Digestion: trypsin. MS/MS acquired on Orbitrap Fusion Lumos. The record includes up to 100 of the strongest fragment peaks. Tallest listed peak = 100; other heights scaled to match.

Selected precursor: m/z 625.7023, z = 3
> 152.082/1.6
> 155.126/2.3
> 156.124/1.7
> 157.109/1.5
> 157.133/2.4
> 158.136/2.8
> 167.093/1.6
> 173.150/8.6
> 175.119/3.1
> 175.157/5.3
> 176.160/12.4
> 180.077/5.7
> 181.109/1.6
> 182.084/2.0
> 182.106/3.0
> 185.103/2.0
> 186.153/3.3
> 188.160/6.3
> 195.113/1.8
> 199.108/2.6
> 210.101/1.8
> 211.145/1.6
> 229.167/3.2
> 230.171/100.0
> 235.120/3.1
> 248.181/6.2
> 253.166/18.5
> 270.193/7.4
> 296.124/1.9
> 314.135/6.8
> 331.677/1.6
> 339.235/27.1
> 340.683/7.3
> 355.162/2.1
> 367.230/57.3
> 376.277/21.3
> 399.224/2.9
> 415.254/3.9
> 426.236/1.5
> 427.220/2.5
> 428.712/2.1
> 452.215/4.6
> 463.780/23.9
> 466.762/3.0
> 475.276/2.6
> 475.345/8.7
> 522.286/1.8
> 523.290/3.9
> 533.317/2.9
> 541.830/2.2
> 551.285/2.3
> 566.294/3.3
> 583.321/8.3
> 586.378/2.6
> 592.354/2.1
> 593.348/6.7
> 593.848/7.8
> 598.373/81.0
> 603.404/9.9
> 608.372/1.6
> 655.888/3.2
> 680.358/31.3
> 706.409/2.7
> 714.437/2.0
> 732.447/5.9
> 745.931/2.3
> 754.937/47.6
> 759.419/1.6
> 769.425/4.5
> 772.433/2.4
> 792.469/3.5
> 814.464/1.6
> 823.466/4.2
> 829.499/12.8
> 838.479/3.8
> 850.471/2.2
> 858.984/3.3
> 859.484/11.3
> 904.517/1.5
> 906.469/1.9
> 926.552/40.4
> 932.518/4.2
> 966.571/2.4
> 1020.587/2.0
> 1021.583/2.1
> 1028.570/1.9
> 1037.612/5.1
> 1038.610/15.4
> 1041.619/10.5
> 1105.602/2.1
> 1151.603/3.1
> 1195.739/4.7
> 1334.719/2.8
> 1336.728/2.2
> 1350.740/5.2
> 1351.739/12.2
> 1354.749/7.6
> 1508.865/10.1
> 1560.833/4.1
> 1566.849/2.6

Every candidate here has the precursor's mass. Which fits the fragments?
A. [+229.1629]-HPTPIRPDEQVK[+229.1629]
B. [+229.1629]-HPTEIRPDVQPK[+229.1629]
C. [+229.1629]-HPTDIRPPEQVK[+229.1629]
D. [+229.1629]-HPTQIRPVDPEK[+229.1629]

Option: C; peptide: [+229.1629]-HPTDIRPPEQVK[+229.1629]. Ion types: b and y; matched: 9 for A, 6 for B, 19 for C and 7 for D.

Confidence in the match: 0.99
Annotation: {"230.171": "cleaved tag", "598.373": "y8(2+)", "367.230": "b1", "754.937": "y11(2+)", "926.552": "y6", "680.358": "b4", "339.235": "a1", "463.780": "y6(2+)", "376.277": "y1", "829.499": "y5", "1508.865": "y11", "603.404": "y3", "475.345": "y2", "583.321": "internal-PTDIR", "270.193": "internal-IR", "340.683": "b4(2+)", "314.135": "internal-PTD", "732.447": "y4", "1195.739": "y8", "452.215": "internal-PPEQ", "932.518": "b6-17", "415.254": "y5(2+)", "655.888": "y9(2+)", "466.762": "b6-17(2+)", "533.317": "y7-17(2+)", "706.409": "y10(2+)", "199.108": "internal-PT", "475.276": "b6(2+)", "586.378": "y3-17", "427.220": "internal-PTDI", "551.285": "internal-PPEQV", "745.931": "y11-18(2+)", "541.830": "y7(2+)", "355.162": "internal-PEQ", "714.437": "y4-18", "296.124": "internal-PTD-18", "195.113": "internal-PP", "331.677": "b4-18(2+)"}